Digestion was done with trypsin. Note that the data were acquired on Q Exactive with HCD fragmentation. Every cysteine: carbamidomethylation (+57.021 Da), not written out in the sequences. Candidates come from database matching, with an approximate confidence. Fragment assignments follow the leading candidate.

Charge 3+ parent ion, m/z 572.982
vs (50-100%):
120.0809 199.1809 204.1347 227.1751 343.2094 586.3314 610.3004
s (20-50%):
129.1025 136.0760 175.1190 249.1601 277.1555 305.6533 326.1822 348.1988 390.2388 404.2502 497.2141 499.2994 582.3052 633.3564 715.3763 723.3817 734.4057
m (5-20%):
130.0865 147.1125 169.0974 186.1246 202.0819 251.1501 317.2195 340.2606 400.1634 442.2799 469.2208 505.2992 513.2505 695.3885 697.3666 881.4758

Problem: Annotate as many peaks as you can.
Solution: 120.0809: immonium F, 129.1025: y1-H2O, 130.0865: y1-NH3, 147.1125: y1, 186.1246: y2-H2O, 204.1347: y2, 305.6533: b5 2+, 317.2195: y3, 400.1634: internal-FDH, 404.2502: y4, 497.2141: internal-PFDH, 505.2992: y5, 513.2505: internal-FDHL, 582.3052: a5, 610.3004: b5, 633.3564: y7, 695.3885: a6, 723.3817: b6, 734.4057: y8, 881.4758: y9

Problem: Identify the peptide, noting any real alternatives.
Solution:
* LPFDHLLFTGATSIGK | 99%

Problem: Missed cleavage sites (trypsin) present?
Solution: Missed cleavages: none.

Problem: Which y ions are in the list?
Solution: y1, y2, y3, y4, y5, y7, y8 and y9.

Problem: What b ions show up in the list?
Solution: b5 and b6.

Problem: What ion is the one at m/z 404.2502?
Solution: That peak, m/z 404.2502, is y4: the last 4 residues (SIGK), charge 1+.